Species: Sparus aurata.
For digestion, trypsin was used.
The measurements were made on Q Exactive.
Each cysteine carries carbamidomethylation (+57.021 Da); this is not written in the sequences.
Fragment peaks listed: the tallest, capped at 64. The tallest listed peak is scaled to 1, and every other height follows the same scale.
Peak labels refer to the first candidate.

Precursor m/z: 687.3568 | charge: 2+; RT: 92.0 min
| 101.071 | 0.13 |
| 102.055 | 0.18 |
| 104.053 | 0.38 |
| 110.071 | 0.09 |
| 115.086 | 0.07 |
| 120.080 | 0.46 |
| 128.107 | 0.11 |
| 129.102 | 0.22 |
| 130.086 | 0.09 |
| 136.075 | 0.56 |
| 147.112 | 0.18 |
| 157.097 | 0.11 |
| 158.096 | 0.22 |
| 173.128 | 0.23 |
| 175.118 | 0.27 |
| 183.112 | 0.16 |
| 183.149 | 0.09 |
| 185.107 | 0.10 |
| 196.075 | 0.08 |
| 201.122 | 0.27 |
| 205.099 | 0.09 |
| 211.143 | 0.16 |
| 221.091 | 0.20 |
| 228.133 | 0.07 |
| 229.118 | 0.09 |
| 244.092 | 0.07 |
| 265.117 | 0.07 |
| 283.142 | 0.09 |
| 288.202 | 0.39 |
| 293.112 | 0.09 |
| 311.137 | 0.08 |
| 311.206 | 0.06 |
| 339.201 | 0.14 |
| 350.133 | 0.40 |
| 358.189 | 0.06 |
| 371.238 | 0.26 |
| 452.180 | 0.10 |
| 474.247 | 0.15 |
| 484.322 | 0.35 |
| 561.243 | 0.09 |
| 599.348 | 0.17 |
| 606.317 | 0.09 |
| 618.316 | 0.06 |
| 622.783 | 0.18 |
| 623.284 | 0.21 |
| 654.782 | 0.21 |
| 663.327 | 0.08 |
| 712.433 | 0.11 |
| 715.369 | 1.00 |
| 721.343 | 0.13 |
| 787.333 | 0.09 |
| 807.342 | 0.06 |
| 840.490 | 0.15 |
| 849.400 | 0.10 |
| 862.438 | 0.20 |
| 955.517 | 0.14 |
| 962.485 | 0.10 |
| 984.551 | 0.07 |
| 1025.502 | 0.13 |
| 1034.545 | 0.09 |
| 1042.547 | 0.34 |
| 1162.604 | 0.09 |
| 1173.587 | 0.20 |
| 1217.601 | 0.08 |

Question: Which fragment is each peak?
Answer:
mz,ion
101.071,imm(Q)
104.053,imm(M)
173.128,a2
175.118,y1
183.112,b2-H2O
201.122,b2
371.238,y3
484.322,y4
599.348,y5
712.433,y6
840.490,y7
955.517,y8
1042.547,y9
1173.587,y10

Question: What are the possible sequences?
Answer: VTMSDQLDLPVR
Probability correct: 99%
Probably mixed in: YGEYFPGTGDLR (2+), giving b2 221.091, y2 288.202, b3 350.133, y6 618.316, y7 715.369, y8 862.438, y9 1025.502